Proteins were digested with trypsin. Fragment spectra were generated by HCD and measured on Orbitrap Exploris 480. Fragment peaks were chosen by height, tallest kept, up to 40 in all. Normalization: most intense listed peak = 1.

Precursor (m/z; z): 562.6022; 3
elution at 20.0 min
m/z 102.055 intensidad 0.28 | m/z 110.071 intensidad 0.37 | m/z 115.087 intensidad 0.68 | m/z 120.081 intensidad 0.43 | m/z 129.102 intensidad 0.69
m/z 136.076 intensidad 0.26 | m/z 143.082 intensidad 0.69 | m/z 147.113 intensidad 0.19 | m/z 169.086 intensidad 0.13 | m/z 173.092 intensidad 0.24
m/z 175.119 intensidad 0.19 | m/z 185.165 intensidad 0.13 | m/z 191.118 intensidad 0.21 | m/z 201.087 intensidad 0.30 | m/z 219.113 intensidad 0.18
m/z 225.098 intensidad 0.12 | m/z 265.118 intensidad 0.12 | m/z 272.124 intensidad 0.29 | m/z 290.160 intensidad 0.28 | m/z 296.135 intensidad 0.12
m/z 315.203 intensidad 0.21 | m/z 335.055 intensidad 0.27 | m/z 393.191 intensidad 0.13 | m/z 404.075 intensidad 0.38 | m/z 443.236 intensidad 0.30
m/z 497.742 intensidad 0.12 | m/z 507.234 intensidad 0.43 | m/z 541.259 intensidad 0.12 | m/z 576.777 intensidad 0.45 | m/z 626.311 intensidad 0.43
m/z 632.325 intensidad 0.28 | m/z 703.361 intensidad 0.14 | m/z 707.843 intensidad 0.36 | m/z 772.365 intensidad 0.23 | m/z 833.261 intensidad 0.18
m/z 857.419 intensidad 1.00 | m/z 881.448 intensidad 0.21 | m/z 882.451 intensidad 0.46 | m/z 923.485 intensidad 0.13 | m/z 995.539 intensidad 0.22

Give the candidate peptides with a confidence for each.
AAQ(+0.98)YVASHPGEVC(+57.02)PAK - 0.99

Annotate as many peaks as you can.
[(857.42, "y8"), (129.10, "y1-H2O"), (143.08, "b2"), (115.09, "a2"), (576.78, "y11++"), (626.31, "y12++"), (110.07, "imm. H"), (707.84, "y13++"), (201.09, "int(AQ(+0.98))"), (272.12, "b3"), (102.06, "imm. E"), (136.08, "imm. Y"), (173.09, "int(AQ(+0.98)-CO)"), (772.37, "y14++"), (315.20, "y3"), (147.11, "y1"), (393.19, "int(ASHP)"), (296.14, "int(ASH)"), (225.10, "int(SH)"), (541.26, "y10++"), (497.74, "y9++")]

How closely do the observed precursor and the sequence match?
The calculated value is m/z 562.6032, and the resulting error is -1.9 ppm.

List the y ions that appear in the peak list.
y1, y3, y8, y9, y10, y11, y12, y13 and y14.